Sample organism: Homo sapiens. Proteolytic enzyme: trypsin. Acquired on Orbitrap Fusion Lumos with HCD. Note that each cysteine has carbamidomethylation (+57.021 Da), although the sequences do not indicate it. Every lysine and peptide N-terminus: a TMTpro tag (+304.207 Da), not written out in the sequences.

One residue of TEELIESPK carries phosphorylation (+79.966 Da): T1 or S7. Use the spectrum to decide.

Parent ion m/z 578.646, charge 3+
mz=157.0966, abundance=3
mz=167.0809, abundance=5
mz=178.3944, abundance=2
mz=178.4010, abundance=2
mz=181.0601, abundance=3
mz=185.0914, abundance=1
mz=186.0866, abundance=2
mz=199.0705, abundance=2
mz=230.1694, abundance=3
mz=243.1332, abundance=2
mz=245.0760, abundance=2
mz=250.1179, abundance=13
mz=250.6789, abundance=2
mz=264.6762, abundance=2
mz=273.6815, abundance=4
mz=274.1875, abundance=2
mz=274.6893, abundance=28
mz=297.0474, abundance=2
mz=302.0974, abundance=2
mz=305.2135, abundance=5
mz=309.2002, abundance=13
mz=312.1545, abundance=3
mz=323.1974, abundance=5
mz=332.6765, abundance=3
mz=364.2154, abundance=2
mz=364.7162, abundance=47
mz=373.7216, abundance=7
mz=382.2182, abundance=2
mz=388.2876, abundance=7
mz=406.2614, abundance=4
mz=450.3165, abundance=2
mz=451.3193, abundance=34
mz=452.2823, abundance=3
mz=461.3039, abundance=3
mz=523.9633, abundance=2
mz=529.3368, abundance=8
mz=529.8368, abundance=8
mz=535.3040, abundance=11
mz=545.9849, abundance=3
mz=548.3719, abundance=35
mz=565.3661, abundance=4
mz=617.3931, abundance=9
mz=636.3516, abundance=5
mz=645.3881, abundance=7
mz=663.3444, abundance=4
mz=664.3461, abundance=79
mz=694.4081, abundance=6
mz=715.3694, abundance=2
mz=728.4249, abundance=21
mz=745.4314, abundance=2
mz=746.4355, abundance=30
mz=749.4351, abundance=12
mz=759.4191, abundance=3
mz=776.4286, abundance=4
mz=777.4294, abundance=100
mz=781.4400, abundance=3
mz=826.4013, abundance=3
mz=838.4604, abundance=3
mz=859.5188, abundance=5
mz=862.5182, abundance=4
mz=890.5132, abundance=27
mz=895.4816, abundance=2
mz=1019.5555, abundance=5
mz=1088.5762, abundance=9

The ion evidence from b3 at 664.3461, b4 at 777.4294 and b5 at 890.5132 matches a modified S7 and not a modification on T1. The modification lies on S7, hence TEELIES(ph)PK.

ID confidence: 99%
What each peak is:
  243.1332 internal EL
  274.6893 y2^2
  297.0474 internal ES(ph)
  305.2135 cleaved tag
  309.2002 y3-H3PO4^2
  373.7216 y4-H3PO4^2
  406.2614 b1
  451.3193 y1
  535.3040 b2
  545.9849 p-H3PO4^3
  548.3719 y2
  617.3931 y3-H3PO4
  636.3516 a3
  664.3461 b3
  715.3694 y3
  746.4355 y4-H3PO4
  749.4351 a4
  759.4191 b4-H2O
  777.4294 b4
  826.4013 y4-H2O
  859.5188 y5-H3PO4
  862.5182 a5
  890.5132 b5
  1019.5555 b6
  1088.5762 b7-H3PO4